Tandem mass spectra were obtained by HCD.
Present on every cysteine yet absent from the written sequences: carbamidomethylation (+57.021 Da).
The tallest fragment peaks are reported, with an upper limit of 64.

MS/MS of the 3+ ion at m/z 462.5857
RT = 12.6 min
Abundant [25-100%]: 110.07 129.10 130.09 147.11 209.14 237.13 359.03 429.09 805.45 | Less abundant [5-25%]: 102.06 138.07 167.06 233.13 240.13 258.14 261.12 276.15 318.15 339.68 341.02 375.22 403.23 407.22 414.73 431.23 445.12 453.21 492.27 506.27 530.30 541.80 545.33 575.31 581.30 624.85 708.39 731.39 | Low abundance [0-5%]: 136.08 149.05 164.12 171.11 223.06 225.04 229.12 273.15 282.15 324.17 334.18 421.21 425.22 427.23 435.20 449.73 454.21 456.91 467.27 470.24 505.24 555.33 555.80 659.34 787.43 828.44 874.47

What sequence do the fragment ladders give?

In neutral form, the 3+ precursor at m/z 462.5857 has a mass of 1384.735 Da.

y-ion ladder, read starting at the C-terminus, from H2O plus a proton (19.018):
y1 147.11: +128.09 = K
y2 276.15: +129.04 = E
y3 375.22: +99.07 = V
y5 545.33: +170.11 = possibly A + V, or G + L/I
y6 708.39: +163.06 = Y
y7 805.45: +97.06 = P
Step from the final y ion to the whole peptide (MH+): 580.29 = a gap that this step does not resolve

b series read N-terminus first; origin at a proton (1.007):
b2 237.13: +236.12 = possibly H + V
b3 324.17: +87.04 = S
b4 453.21: +129.04 = E
b5 581.30: +128.09 = K

So far the sequence reads [236.12]SEKPY[170.11]VEK, with masses in place of the unread parts.

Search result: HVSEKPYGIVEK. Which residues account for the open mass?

236.12 = HV (calculated 236.127)
170.11 = GI (calculated 170.106)
Calculated mass 1384.735 Da; observed 1384.735 Da.

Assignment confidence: 99%
Matched peaks:
mz,ion
102.06,immonium E
110.07,immonium H
129.10,y1-H2O
130.09,y1-NH3
136.08,immonium Y
147.11,y1
171.11,internal-GI
209.14,a2
229.12,internal-VE
233.13,internal-PY-CO
237.13,b2
258.14,y2-H2O
261.12,internal-PY
276.15,y2
282.15,b5-H2O^2
318.15,internal-PYG
324.17,b3
334.18,internal-YGI
339.68,b6^2
375.22,y3
403.23,y7^2
421.21,b7^2
425.22,a4
431.23,internal-PYGI
435.20,b4-H2O
449.73,b8^2
453.21,b4
456.91,p-NH3^3
467.27,y8^2
506.27,b9^2
530.30,internal-PYGIV
545.33,y5
555.80,b10^2
575.31,y10^2
581.30,b5
624.85,y11^2
659.34,internal-PYGIVE
708.39,y6
787.43,y7-H2O
805.45,y7